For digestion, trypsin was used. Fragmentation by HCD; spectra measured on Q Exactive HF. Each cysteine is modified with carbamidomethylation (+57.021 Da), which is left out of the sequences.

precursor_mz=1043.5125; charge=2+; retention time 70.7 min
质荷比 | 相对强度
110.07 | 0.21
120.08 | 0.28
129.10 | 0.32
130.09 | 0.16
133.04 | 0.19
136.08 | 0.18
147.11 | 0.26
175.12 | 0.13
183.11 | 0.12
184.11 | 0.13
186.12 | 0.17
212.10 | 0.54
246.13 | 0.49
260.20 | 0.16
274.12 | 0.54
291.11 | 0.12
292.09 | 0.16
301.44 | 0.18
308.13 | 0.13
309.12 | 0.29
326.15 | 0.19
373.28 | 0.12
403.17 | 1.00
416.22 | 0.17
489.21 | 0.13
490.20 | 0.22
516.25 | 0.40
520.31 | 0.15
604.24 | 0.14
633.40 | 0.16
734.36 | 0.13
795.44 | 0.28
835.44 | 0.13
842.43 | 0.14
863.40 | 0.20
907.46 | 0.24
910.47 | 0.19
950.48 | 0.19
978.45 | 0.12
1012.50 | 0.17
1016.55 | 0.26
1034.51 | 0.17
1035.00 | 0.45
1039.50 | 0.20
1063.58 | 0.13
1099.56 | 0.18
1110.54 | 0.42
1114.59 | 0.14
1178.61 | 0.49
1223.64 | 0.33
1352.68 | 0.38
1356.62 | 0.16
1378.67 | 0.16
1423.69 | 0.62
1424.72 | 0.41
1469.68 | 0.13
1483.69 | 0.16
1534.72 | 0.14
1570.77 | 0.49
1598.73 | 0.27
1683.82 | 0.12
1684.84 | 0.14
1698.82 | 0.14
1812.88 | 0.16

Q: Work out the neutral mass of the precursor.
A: It is 2085.010 Da, since (m/z − 1.00728) × 2 gives that value.

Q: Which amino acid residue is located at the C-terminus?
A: Lysine, written K.

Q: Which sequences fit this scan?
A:
- CLELFAELAEDKDNYKK (99%)

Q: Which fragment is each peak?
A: imm(F) = 120.08, y1-H2O = 129.10, y1-NH3 = 130.09, a1 = 133.04, imm(Y) = 136.08, y1 = 147.11, a2 = 246.13, b2 = 274.12, b3 = 403.17, b4 = 516.25, b6 = 734.36, y6 = 795.44, y14++ = 842.43, b7 = 863.40, y7 = 910.47, prec-H2O++ = 1034.51, prec-NH3++ = 1035.00, y8 = 1039.50, y9 = 1110.54, y10 = 1223.64, y11 = 1352.68, y12 = 1423.69, b13 = 1534.72, y13 = 1570.77, y15 = 1812.88

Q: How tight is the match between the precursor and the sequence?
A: +0.8 ppm, based on a calculated m/z of 1043.5117.

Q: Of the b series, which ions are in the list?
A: b2, b3, b4, b6, b7 and b13.